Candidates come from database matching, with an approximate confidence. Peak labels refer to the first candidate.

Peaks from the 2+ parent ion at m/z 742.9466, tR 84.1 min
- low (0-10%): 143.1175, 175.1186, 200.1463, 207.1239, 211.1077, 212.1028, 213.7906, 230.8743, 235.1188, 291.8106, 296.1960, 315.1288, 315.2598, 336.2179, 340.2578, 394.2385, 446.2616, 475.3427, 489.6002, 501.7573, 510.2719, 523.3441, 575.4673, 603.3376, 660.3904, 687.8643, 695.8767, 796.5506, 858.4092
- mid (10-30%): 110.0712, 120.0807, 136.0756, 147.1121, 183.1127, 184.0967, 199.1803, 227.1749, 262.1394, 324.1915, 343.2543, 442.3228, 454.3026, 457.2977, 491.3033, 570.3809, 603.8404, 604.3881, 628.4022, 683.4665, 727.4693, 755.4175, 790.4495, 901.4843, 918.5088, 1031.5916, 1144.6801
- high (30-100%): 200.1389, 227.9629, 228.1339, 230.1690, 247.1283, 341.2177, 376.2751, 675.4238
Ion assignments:
m/z 228.1339: b2
m/z 200.1389: a2
m/z 341.2177: b3
m/z 376.2751: y1
m/z 230.1690: whole tag
m/z 675.4238: y4
m/z 790.4495: y5
m/z 604.3881: y3
m/z 1031.5916: y7
m/z 491.3033: y2
m/z 227.1749: LI internal
m/z 901.4843: y6-NH3
m/z 918.5088: y6
m/z 1144.6801: y8
m/z 324.1915: b3-NH3
m/z 199.1803: LI-CO internal
m/z 454.3026: b4
m/z 315.1288: QDA internal
m/z 211.1077: b2-NH3
m/z 340.2578: LIL internal
What it could be:
- NLILLQDALDK[TMT6plex] (confidence 0.99)
Mods: a TMT 6/10/11-plex tag on K11
Chemical formula: C64[13C]4H118N15[15N]O20
Precursor error: -1.8 ppm
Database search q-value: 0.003
Protein match: Paramyosin, long form (Prm, P35415)
Residues: 790-800
Organism: Drosophila melanogaster
Measured neutral mass: 1483.879 Da

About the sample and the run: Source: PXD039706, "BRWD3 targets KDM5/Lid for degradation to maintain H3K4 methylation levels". Sample origin: Drosophila melanogaster. Digested with trypsin. Setup: Orbitrap Fusion, HCD.